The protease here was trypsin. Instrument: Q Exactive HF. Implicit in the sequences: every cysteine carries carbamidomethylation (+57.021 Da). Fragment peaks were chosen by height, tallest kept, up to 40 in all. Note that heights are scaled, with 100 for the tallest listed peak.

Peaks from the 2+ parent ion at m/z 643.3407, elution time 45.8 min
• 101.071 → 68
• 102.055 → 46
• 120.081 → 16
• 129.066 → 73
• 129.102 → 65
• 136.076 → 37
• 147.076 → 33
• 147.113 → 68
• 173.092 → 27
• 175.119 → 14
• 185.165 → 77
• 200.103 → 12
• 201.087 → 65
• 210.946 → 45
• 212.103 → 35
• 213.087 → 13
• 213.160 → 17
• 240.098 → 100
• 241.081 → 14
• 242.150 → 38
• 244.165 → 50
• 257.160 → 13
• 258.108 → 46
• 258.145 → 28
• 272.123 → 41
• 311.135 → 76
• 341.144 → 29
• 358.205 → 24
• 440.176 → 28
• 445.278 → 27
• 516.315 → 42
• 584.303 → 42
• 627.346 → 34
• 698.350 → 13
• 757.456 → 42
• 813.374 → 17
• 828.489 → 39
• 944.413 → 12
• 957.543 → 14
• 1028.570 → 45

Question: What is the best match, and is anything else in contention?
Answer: EQAEAIQAGLQK
Chance of being right: 99%

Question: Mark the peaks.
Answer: {"y1": 147.113, "y4": 445.278, "y5": 516.315, "y7": 757.456, "y8": 828.489, "y9": 957.543, "y10": 1028.570, "b2": 258.108, "y1-H2O": 129.102, "y2-H2O": 257.160, "y2-NH3": 258.145, "y6-NH3": 627.346, "b2-H2O": 240.098, "b2-NH3": 241.081, "b3-H2O": 311.135, "b4-H2O": 440.176, "a1": 102.055, "int. AG": 129.066, "int. AE-CO": 173.092, "int. QA": 200.103, "int. AE": 201.087, "int. IQ": 242.150, "int. AEA": 272.123, "Imm-Q": 101.071}

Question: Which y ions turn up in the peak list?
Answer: y1, y4, y5, y7, y8, y9 and y10.

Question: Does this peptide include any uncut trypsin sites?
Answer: It has none.